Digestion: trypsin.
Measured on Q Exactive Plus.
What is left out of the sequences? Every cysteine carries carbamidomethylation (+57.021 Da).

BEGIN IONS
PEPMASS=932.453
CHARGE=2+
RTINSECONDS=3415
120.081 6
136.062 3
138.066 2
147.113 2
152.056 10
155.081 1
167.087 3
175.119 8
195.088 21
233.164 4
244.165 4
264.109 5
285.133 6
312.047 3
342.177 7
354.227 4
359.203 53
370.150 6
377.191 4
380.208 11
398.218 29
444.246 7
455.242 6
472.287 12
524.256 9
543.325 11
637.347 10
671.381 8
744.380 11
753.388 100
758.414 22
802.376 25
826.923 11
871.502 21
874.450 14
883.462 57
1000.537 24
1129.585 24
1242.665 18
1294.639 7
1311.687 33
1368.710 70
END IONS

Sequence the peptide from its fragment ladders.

The precursor ion at m/z 932.453 carries charge 2+, so its neutral mass is 1862.891 Da.

Start at 19.018 (water plus a proton) and follow the y series from the C-terminus:
y1 175.119: +156.101 = R
y3 359.203: +184.084 = tentatively P + S, order unknown
y4 472.287: +113.084 = L/I
y5 543.325: +71.038 = A
y6 671.381: +128.056 = Q
y7 758.414: +87.033 = S
y8 871.502: +113.088 = L/I
y9 1000.537: +129.035 = E
y10 1129.585: +129.048 = E
y11 1242.665: +113.080 = L/I
From the last y ion to the intact peptide (MH+): 621.23 = an unresolved gap

Stepping through the b ions from the N-terminus, beginning from a proton (1.007):
b ion 398.218: +397.211 = an unresolved gap
b ion 455.242: +57.024 = G

Given the precursor mass, the b ion at 455.242 and the y ion at 1242.665 break bonds that are 167.00 apart: S(+79.97)

Sequence with mass gaps: [gap 397.211]GS(ph)LEELSQAL[gap 184.084]R. Leu and Ile weigh the same, so both are written L.

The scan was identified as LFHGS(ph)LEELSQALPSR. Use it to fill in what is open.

- LFH: calculated 397.211, observed 397.211
- PS: calculated 184.085, observed 184.084
The peptide's calculated mass is 1862.893 Da.

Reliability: near certain, 99%
Fragment ions:
  120.081 immonium F
  175.119 y1
  195.088 int. HG
  233.164 a2
  285.133 int. FH
  342.177 y3-NH3
  359.203 y3
  380.208 b3-H2O
  398.218 b3
  455.242 b4
  472.287 y4
  524.256 b5-H3PO4
  543.325 y5
  637.347 b6-H3PO4
  671.381 y6
  753.388 y14-H3PO4(2+)
  758.414 y7
  802.376 y14(2+)
  826.923 y15-H3PO4(2+)
  871.502 y8
  883.462 parent-H3PO4(2+)
  1000.537 y9
  1129.585 y10
  1242.665 y11
  1294.639 b12-H3PO4
  1311.687 y12-H3PO4
  1368.710 y13-H3PO4